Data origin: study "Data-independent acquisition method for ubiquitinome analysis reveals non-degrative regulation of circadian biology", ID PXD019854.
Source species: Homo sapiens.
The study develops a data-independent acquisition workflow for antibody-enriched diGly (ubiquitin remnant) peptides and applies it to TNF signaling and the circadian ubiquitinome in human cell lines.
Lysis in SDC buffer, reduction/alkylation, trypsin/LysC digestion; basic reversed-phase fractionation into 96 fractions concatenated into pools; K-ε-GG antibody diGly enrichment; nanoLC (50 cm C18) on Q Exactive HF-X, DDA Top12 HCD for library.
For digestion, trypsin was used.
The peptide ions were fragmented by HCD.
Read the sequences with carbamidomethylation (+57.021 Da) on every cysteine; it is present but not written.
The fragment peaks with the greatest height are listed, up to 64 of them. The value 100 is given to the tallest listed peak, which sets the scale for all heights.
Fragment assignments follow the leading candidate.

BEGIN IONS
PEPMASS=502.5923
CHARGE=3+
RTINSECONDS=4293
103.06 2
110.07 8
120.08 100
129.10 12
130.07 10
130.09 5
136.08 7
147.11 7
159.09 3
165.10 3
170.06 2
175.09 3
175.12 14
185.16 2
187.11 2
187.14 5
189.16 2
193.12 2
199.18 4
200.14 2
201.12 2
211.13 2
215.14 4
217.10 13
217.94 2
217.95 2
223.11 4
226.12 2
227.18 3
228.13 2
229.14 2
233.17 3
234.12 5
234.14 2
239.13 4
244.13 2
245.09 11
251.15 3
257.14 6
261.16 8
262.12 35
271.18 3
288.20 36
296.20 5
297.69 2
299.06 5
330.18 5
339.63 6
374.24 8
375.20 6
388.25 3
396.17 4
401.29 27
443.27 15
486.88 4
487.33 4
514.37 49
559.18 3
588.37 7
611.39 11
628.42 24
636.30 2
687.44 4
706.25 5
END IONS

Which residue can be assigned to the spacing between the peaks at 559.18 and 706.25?
Difference 147.07, in line with phenylalanine (F) (residue mass 147.07).

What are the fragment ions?
y1 147.11; y2 261.16; y3 374.24; y4 487.33; y5 588.37; y6 687.44; b4 559.18; b5 706.25; y1-H2O 129.10; y1-NH3 130.09; y2-NH3 244.13; immonium H 110.07; immonium F 120.08

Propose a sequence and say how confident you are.
NCHM(ox)FLVTILNK (prob. 99%)

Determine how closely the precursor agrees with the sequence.
The error is +1.3 ppm, given a calculated m/z of 502.5916.

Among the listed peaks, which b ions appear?
b4 and b5.

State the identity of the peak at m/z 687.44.
mz=687.44; ion=y6; description=the last 6 residues (VTILNK), charge 1+

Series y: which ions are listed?
y1, y2, y3, y4, y5 and y6.